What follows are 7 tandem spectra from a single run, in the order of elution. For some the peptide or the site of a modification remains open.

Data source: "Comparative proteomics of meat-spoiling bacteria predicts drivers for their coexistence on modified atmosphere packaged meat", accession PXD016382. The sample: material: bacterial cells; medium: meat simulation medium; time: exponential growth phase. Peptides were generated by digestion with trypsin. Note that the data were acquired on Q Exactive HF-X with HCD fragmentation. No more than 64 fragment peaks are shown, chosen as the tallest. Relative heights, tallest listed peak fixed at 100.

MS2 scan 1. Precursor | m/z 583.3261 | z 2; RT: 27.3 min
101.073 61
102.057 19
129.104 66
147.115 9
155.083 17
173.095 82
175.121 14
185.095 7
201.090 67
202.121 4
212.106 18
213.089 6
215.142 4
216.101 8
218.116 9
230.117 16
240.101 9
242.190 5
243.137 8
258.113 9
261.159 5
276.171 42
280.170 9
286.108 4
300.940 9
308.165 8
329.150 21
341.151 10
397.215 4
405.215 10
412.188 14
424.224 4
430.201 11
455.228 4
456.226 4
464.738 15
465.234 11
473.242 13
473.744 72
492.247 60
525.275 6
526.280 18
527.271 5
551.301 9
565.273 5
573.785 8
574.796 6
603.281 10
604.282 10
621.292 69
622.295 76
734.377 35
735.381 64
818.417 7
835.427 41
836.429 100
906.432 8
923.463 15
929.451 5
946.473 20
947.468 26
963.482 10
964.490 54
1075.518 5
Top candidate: IKQEELYNK isolated at M+1 (0.70); else other (0.30)
What each peak is:
101.073 61 imm(Q)
102.057 19 imm(E)
129.104 66 y1-18
147.115 9 y1
155.083 17 unassigned
173.095 82 unassigned
175.121 14 unassigned
185.095 7 unassigned
201.090 67 unassigned
202.121 4 unassigned
212.106 18 unassigned
213.089 6 unassigned
215.142 4 unassigned
216.101 8 unassigned
218.116 9 unassigned
230.117 16 unassigned
240.101 9 unassigned
242.190 5 b2
243.137 8 unassigned
258.113 9 unassigned
261.159 5 y2
276.171 42 unassigned
280.170 9 unassigned
286.108 4 unassigned
300.940 9 unassigned
308.165 8 unassigned
329.150 21 unassigned
341.151 10 unassigned
397.215 4 unassigned
405.215 10 unassigned
412.188 14 unassigned
424.224 4 y3
430.201 11 unassigned
455.228 4 unassigned
456.226 4 unassigned
464.738 15 unassigned
465.234 11 unassigned
473.242 13 unassigned
473.744 72 unassigned
492.247 60 unassigned
525.275 6 unassigned
526.280 18 y8(2+)
527.271 5 unassigned
551.301 9 unassigned
565.273 5 unassigned
573.785 8 unassigned
574.796 6 unassigned
603.281 10 unassigned
604.282 10 unassigned
621.292 69 unassigned
622.295 76 unassigned
734.377 35 unassigned
735.381 64 unassigned
818.417 7 unassigned
835.427 41 unassigned
836.429 100 unassigned
906.432 8 y7-17
923.463 15 y7
929.451 5 unassigned
946.473 20 unassigned
947.468 26 unassigned
963.482 10 unassigned
964.490 54 unassigned
1075.518 5 unassigned

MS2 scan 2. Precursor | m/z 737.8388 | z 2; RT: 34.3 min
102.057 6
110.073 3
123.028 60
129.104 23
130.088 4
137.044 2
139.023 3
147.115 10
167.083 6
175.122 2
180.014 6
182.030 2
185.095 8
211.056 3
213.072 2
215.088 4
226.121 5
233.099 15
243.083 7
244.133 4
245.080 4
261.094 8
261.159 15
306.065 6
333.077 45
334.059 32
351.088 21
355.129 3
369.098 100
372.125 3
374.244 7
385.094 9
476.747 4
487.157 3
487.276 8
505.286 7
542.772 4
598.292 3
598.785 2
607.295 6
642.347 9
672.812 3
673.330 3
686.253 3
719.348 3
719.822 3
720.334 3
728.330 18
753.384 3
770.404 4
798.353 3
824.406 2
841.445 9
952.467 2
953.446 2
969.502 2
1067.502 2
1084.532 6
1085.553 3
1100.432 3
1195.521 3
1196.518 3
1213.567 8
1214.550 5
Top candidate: EMEDQAQHMLNK isolated at M+1 (0.99)
What each peak is:
102.057 6 a1
110.073 3 imm(H)
123.028 60 unassigned
129.104 23 y1-18
130.088 4 y1-17
137.044 2 unassigned
139.023 3 unassigned
147.115 10 y1
167.083 6 unassigned
175.122 2 unassigned
180.014 6 unassigned
182.030 2 unassigned
185.095 8 unassigned
211.056 3 unassigned
213.072 2 unassigned
215.088 4 unassigned
226.121 5 unassigned
233.099 15 a2
243.083 7 b2-18
244.133 4 y2-17
245.080 4 unassigned
261.094 8 b2
261.159 15 y2
306.065 6 unassigned
333.077 45 unassigned
334.059 32 unassigned
351.088 21 unassigned
355.129 3 unassigned
369.098 100 unassigned
372.125 3 b3-18
374.244 7 y3
385.094 9 unassigned
476.747 4 y8-17(2+)
487.157 3 b4-18
487.276 8 y4-18
505.286 7 y4
542.772 4 y9(2+)
598.292 3 y10-18(2+)
598.785 2 y10-17(2+)
607.295 6 y10(2+)
642.347 9 y5
672.812 3 y11(2+)
673.330 3 unassigned
686.253 3 b6-18
719.348 3 unassigned
719.822 3 unassigned
720.334 3 unassigned
728.330 18 parent-18(2+)
753.384 3 y6-17
770.404 4 y6
798.353 3 unassigned
824.406 2 unassigned
841.445 9 y7
952.467 2 y8-17
953.446 2 unassigned
969.502 2 y8
1067.502 2 y9-17
1084.532 6 y9
1085.553 3 unassigned
1100.432 3 b9
1195.521 3 unassigned
1196.518 3 unassigned
1213.567 8 y10
1214.550 5 unassigned

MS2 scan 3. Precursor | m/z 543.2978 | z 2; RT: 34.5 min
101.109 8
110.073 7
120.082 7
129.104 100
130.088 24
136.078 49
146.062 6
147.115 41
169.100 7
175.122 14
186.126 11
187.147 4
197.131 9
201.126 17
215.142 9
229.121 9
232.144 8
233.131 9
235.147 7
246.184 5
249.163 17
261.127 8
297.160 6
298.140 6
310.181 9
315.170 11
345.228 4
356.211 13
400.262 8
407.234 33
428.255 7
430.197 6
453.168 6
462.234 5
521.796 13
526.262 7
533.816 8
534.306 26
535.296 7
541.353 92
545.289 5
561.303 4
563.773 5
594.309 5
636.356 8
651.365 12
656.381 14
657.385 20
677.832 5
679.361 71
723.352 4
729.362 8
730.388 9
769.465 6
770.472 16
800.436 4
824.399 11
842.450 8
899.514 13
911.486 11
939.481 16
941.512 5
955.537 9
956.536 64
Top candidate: (+43.01)-GVRPPEPYK (0.60); else other (0.40)
What each peak is:
101.109 8 imm(K)
110.073 7 unassigned
120.082 7 unassigned
129.104 100 y1-18
130.088 24 y1-17
136.078 49 imm(Y)
146.062 6 unassigned
147.115 41 y1
169.100 7 unassigned
175.122 14 unassigned
186.126 11 unassigned
187.147 4 unassigned
197.131 9 unassigned
201.126 17 unassigned
215.142 9 unassigned
229.121 9 unassigned
232.144 8 unassigned
233.131 9 unassigned
235.147 7 unassigned
246.184 5 unassigned
249.163 17 unassigned
261.127 8 unassigned
297.160 6 unassigned
298.140 6 unassigned
310.181 9 y2
315.170 11 unassigned
345.228 4 unassigned
356.211 13 b3
400.262 8 unassigned
407.234 33 y3
428.255 7 unassigned
430.197 6 unassigned
453.168 6 unassigned
462.234 5 unassigned
521.796 13 unassigned
526.262 7 unassigned
533.816 8 unassigned
534.306 26 unassigned
535.296 7 unassigned
541.353 92 unassigned
545.289 5 unassigned
561.303 4 unassigned
563.773 5 unassigned
594.309 5 unassigned
636.356 8 unassigned
651.365 12 a6
656.381 14 unassigned
657.385 20 unassigned
677.832 5 unassigned
679.361 71 b6
723.352 4 unassigned
729.362 8 unassigned
730.388 9 y6
769.465 6 unassigned
770.472 16 unassigned
800.436 4 unassigned
824.399 11 unassigned
842.450 8 unassigned
899.514 13 unassigned
911.486 11 a8
939.481 16 b8
941.512 5 unassigned
955.537 9 unassigned
956.536 64 unassigned

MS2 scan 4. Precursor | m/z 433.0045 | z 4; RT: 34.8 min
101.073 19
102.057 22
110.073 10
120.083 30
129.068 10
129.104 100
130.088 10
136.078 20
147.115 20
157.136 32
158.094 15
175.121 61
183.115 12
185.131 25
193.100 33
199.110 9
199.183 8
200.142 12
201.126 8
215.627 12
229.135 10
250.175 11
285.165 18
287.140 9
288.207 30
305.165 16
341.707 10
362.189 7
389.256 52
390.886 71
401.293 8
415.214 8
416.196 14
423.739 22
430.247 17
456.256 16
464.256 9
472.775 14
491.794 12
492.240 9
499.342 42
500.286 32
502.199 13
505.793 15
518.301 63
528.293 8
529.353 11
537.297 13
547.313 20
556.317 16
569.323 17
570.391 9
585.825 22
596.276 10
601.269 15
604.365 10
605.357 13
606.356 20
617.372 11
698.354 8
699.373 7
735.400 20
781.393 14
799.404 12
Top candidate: IAKPSREEVTVETLR isolated at M+1 (0.99)
What each peak is:
101.073 19 unassigned
102.057 22 imm(E)
110.073 10 unassigned
120.083 30 unassigned
129.068 10 unassigned
129.104 100 unassigned
130.088 10 unassigned
136.078 20 unassigned
147.115 20 unassigned
157.136 32 a2
158.094 15 y1-17
175.121 61 y1
183.115 12 unassigned
185.131 25 b2
193.100 33 unassigned
199.110 9 unassigned
199.183 8 unassigned
200.142 12 unassigned
201.126 8 unassigned
215.627 12 unassigned
229.135 10 unassigned
250.175 11 unassigned
285.165 18 unassigned
287.140 9 unassigned
288.207 30 y2
305.165 16 unassigned
341.707 10 unassigned
362.189 7 unassigned
389.256 52 y3
390.886 71 unassigned
401.293 8 unassigned
415.214 8 unassigned
416.196 14 unassigned
423.739 22 unassigned
430.247 17 unassigned
456.256 16 b8(2+)
464.256 9 unassigned
472.775 14 unassigned
491.794 12 unassigned
492.240 9 unassigned
499.342 42 unassigned
500.286 32 y4-18
502.199 13 unassigned
505.793 15 b9(2+)
518.301 63 y4
528.293 8 unassigned
529.353 11 unassigned
537.297 13 unassigned
547.313 20 b10-18(2+)
556.317 16 b10(2+)
569.323 17 unassigned
570.391 9 unassigned
585.825 22 unassigned
596.276 10 unassigned
601.269 15 unassigned
604.365 10 unassigned
605.357 13 unassigned
606.356 20 unassigned
617.372 11 y5
698.354 8 int. PSREEV
699.373 7 unassigned
735.400 20 unassigned
781.393 14 unassigned
799.404 12 unassigned

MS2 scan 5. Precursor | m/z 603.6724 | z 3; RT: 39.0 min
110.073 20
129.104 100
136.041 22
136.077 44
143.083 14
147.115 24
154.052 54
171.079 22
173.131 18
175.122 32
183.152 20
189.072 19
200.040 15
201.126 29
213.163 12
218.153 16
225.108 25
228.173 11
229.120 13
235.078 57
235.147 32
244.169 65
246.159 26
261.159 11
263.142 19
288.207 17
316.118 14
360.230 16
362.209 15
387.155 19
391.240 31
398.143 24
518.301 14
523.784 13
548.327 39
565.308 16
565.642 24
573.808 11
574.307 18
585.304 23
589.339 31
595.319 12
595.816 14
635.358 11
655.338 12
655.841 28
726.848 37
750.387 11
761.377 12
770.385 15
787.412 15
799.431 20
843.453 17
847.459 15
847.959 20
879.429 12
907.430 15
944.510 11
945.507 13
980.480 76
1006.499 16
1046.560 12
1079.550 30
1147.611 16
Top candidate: IPTIVHEQNSVAGVTNK isolated at M+2 (0.85); else other (0.15)
What each peak is:
110.073 20 imm(H)
129.104 100 y1-18
136.041 22 unassigned
136.077 44 unassigned
143.083 14 unassigned
147.115 24 y1
154.052 54 unassigned
171.079 22 unassigned
173.131 18 unassigned
175.122 32 unassigned
183.152 20 a2
189.072 19 unassigned
200.040 15 unassigned
201.126 29 unassigned
213.163 12 unassigned
218.153 16 unassigned
225.108 25 unassigned
228.173 11 unassigned
229.120 13 unassigned
235.078 57 unassigned
235.147 32 unassigned
244.169 65 unassigned
246.159 26 unassigned
261.159 11 y2
263.142 19 unassigned
288.207 17 unassigned
316.118 14 unassigned
360.230 16 unassigned
362.209 15 y3
387.155 19 unassigned
391.240 31 unassigned
398.143 24 unassigned
518.301 14 y5
523.784 13 unassigned
548.327 39 unassigned
565.308 16 y16(3+)
565.642 24 y16(3+)+i
573.808 11 unassigned
574.307 18 unassigned
585.304 23 unassigned
589.339 31 y6
595.319 12 unassigned
595.816 14 unassigned
635.358 11 unassigned
655.338 12 unassigned
655.841 28 unassigned
726.848 37 unassigned
750.387 11 unassigned
761.377 12 unassigned
770.385 15 unassigned
787.412 15 unassigned
799.431 20 unassigned
843.453 17 unassigned
847.459 15 y16(2+)
847.959 20 y16(2+)+i
879.429 12 unassigned
907.430 15 unassigned
944.510 11 unassigned
945.507 13 unassigned
980.480 76 unassigned
1006.499 16 unassigned
1046.560 12 unassigned
1079.550 30 unassigned
1147.611 16 unassigned

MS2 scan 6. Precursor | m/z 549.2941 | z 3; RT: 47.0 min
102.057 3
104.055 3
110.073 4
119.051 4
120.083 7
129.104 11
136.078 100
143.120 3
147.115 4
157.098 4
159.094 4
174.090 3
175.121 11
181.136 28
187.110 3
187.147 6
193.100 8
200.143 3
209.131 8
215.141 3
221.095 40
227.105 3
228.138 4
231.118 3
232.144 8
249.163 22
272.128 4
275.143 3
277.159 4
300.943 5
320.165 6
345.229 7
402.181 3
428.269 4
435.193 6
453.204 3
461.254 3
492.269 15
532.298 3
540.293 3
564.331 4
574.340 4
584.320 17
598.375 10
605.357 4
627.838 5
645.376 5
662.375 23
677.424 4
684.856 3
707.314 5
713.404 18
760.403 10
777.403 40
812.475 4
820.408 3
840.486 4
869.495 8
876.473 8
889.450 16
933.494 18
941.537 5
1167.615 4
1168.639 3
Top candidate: YLNSPETYLFNKR isolated at M+1 (0.95)
What each peak is:
102.057 3 imm(E)
104.055 3 unassigned
110.073 4 unassigned
119.051 4 unassigned
120.083 7 imm(F)
129.104 11 unassigned
136.078 100 imm(Y)
143.120 3 unassigned
147.115 4 unassigned
157.098 4 unassigned
159.094 4 unassigned
174.090 3 unassigned
175.121 11 y1
181.136 28 unassigned
187.110 3 unassigned
187.147 6 unassigned
193.100 8 unassigned
200.143 3 unassigned
209.131 8 y3(2+)
215.141 3 unassigned
221.095 40 unassigned
227.105 3 unassigned
228.138 4 unassigned
231.118 3 unassigned
232.144 8 unassigned
249.163 22 a2
272.128 4 unassigned
275.143 3 unassigned
277.159 4 b2
300.943 5 unassigned
320.165 6 unassigned
345.229 7 unassigned
402.181 3 unassigned
428.269 4 unassigned
435.193 6 unassigned
453.204 3 unassigned
461.254 3 unassigned
492.269 15 unassigned
532.298 3 unassigned
540.293 3 unassigned
564.331 4 y4
574.340 4 unassigned
584.320 17 y9(2+)
598.375 10 unassigned
605.357 4 unassigned
627.838 5 y10(2+)
645.376 5 unassigned
662.375 23 unassigned
677.424 4 y5
684.856 3 y11(2+)
707.314 5 unassigned
713.404 18 unassigned
760.403 10 unassigned
777.403 40 unassigned
812.475 4 unassigned
820.408 3 unassigned
840.486 4 y6
869.495 8 unassigned
876.473 8 unassigned
889.450 16 unassigned
933.494 18 unassigned
941.537 5 y7
1167.615 4 y9
1168.639 3 unassigned

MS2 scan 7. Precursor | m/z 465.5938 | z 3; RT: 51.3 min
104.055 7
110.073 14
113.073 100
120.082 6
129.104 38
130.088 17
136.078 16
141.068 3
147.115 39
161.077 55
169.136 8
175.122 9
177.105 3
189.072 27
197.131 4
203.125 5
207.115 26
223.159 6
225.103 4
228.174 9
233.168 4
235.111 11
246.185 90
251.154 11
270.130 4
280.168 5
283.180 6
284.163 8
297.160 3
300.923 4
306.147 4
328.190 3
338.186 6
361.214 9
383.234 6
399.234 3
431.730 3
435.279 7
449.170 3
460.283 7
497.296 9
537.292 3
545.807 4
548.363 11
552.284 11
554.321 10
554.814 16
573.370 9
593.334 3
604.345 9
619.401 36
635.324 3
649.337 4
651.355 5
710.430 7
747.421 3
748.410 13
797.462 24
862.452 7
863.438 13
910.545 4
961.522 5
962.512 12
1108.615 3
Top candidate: GMVNT(-18.01)ISHLVDVK (0.90)
What each peak is:
104.055 7 imm(M)
110.073 14 imm(H)
113.073 100 unassigned
120.082 6 unassigned
129.104 38 y1-18
130.088 17 y1-17
136.078 16 unassigned
141.068 3 unassigned
147.115 39 y1
161.077 55 a2
169.136 8 int. T(-18.01)I-28
175.122 9 unassigned
177.105 3 unassigned
189.072 27 b2
197.131 4 int. T(-18.01)I
203.125 5 unassigned
207.115 26 unassigned
223.159 6 int. HL-28
225.103 4 int. SH
228.174 9 y2-18
233.168 4 unassigned
235.111 11 unassigned
246.185 90 y2
251.154 11 int. HL
270.130 4 b3-18
280.168 5 unassigned
283.180 6 unassigned
284.163 8 int. T(-18.01)IS
297.160 3 int. VNT(-18.01)
300.923 4 unassigned
306.147 4 unassigned
328.190 3 int. LVD
338.186 6 int. ISH
361.214 9 y3
383.234 6 unassigned
399.234 3 y7(2+)
431.730 3 unassigned
435.279 7 unassigned
449.170 3 unassigned
460.283 7 y4
497.296 9 y9(2+)
537.292 3 unassigned
545.807 4 y10-17(2+)
548.363 11 unassigned
552.284 11 unassigned
554.321 10 y10(2+)
554.814 16 unassigned
573.370 9 y5
593.334 3 unassigned
604.345 9 unassigned
619.401 36 unassigned
635.324 3 unassigned
649.337 4 unassigned
651.355 5 unassigned
710.430 7 y6
747.421 3 unassigned
748.410 13 unassigned
797.462 24 y7
862.452 7 unassigned
863.438 13 unassigned
910.545 4 y8
961.522 5 unassigned
962.512 12 unassigned
1108.615 3 unassigned